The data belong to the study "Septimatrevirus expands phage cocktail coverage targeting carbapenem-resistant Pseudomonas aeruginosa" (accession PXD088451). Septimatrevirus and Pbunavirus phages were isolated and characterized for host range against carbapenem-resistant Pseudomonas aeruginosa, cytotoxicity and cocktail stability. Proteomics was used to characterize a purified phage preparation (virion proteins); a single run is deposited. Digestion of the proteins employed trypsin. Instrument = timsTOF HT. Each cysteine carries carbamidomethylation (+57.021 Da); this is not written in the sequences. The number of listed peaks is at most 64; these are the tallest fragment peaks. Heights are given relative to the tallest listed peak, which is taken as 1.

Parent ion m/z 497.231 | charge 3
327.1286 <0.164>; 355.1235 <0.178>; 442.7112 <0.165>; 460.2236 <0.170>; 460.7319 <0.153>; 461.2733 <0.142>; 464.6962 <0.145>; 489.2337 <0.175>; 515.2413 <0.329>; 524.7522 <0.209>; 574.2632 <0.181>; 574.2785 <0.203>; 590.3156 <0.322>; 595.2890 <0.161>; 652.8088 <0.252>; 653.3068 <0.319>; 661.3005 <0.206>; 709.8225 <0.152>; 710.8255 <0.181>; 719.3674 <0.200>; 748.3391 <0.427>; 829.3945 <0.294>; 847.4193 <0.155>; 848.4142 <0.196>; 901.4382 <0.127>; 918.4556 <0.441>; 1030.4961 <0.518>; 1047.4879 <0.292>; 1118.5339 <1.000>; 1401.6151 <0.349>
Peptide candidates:
1. ANDAAEAQEEADKK	almost certain, 99%
Formula: C59H96N18O27
Bonds covered: 10 of 13
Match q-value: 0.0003
Neutral mass: 1488.671 Da
Annotation:
ion	m/z
y4	461.2733
y5	590.3156
y6	719.3674
y7	847.4193
y8	918.4556
y9	1047.4879
y10	1118.5339
y11(2+)	595.2890
y12(2+)	652.8088
y13(2+)	709.8225
y8-NH3	901.4382
y9-H2O(2+)	515.2413
y13-NH3	1401.6151
b4-NH3	355.1235
y12(2+)+i	653.3068